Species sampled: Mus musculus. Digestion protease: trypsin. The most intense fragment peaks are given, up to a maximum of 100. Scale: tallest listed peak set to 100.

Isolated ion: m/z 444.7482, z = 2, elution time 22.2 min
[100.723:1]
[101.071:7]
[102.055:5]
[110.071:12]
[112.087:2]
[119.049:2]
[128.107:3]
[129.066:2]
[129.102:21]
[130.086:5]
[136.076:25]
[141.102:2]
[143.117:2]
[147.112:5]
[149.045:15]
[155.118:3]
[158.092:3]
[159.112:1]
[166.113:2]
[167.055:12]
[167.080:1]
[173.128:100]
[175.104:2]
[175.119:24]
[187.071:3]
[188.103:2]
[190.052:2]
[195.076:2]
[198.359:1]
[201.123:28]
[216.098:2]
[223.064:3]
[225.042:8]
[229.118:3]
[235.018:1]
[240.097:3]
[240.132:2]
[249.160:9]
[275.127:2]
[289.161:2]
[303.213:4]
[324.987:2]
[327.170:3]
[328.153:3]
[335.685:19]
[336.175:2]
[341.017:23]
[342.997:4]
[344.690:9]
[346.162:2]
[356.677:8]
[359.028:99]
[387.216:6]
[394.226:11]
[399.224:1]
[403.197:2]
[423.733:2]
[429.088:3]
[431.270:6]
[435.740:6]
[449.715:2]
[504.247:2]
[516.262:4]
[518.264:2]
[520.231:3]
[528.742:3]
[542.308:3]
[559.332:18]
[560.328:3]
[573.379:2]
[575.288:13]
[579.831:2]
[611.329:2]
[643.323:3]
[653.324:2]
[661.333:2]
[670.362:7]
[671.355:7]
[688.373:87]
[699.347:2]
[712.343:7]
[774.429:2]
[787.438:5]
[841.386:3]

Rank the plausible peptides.
TVEQQKR (0.99)

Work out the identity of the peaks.
m/z 101.071: imm Q
m/z 102.055: imm E
m/z 112.087: imm R-NH3
m/z 158.092: y(1)-NH3
m/z 173.128: a(2)
m/z 175.119: y(1)
m/z 201.123: b(2)
m/z 229.118: int(VE)
m/z 303.213: y(2)
m/z 335.685: y(5)-H2O^2
m/z 336.175: y(5)-NH3^2
m/z 344.690: y(5)^2
m/z 394.226: y(6)^2
m/z 431.270: y(3)
m/z 435.740: p-H2O^2
m/z 542.308: y(4)-NH3
m/z 559.332: y(4)
m/z 670.362: y(5)-H2O
m/z 688.373: y(5)
m/z 787.438: y(6)

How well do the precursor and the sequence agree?
Taking 444.7485 as the calculated m/z, the error equals -0.7 ppm.